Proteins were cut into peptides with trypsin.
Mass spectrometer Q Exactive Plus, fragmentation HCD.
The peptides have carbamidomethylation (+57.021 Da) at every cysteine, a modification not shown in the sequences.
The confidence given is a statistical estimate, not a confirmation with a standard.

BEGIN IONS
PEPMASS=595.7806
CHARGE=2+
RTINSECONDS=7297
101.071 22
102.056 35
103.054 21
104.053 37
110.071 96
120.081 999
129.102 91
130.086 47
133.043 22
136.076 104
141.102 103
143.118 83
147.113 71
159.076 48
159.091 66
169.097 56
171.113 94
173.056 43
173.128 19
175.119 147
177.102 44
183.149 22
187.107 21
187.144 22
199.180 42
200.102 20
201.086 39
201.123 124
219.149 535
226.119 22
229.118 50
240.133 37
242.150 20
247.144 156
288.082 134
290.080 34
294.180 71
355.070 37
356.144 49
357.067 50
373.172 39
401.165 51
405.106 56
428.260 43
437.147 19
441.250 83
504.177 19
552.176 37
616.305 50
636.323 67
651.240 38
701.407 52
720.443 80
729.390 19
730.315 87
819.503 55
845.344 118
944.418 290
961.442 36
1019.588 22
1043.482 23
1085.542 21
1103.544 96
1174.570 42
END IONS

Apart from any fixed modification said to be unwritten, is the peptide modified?
None to report.

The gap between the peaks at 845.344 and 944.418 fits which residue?
The gap equals 99.074 and corresponds to valine (V), which has a residue mass of 99.068.

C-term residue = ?
Lysine, written K.

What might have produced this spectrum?
FVVDCEFFK
Assignment confidence: secure, 99%

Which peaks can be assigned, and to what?
147.113 y1; 294.180 y2; 441.250 y3; 730.315 y5; 845.344 y6; 944.418 y7; 1043.482 y8; 247.144 b2; 129.102 y1-H2O; 130.086 y1-NH3; 219.149 a2; 290.080 int. CE; 405.106 int. DCE; 437.147 int. CEF; 504.177 int. VDCE; 552.176 int. DCEF; 102.056 imm. E; 120.081 imm. F; 133.043 imm. C(cam)
Probable co-eluting peptide: GDDLLPAGTEDYIHIR [z=3] - 173.056 b2; 175.119 y1; 288.082 b3; 401.165 b4; 701.407 y5; 1103.544 y9